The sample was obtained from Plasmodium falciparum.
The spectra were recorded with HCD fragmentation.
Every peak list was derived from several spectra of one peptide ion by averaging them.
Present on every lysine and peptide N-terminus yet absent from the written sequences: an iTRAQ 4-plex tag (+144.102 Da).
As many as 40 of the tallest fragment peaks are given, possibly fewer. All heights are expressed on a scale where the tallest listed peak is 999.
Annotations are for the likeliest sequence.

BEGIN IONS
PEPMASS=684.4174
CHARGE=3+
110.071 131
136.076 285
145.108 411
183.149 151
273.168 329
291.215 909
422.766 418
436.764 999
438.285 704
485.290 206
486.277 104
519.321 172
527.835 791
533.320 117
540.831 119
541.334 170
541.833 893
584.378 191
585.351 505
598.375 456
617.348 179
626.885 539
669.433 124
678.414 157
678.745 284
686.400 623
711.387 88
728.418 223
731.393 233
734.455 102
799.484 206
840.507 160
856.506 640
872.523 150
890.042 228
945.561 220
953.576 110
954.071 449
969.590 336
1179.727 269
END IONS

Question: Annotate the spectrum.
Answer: 145.11 is whole tag; 273.17 is b1; 291.22 is y1; 436.76 is b5(2+); 438.29 is y2; 485.29 is b6(2+); 486.28 is b3; 533.32 is b7-NH3(2+); 541.83 is b7(2+); 585.35 is y3; 598.38 is b8(2+); 626.89 is b9(2+); 678.41 is parent-H2O(3+); 678.75 is parent-NH3(3+); 686.40 is y4; 799.48 is y5; 840.51 is y12(2+); 856.51 is y6; 872.52 is b5; 890.04 is y13(2+); 1179.73 is y9

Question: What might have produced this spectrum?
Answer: QVNNKPILGLTFFK (prob. 0.99)

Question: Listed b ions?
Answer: b1, b3, b5, b6, b7, b8 and b9.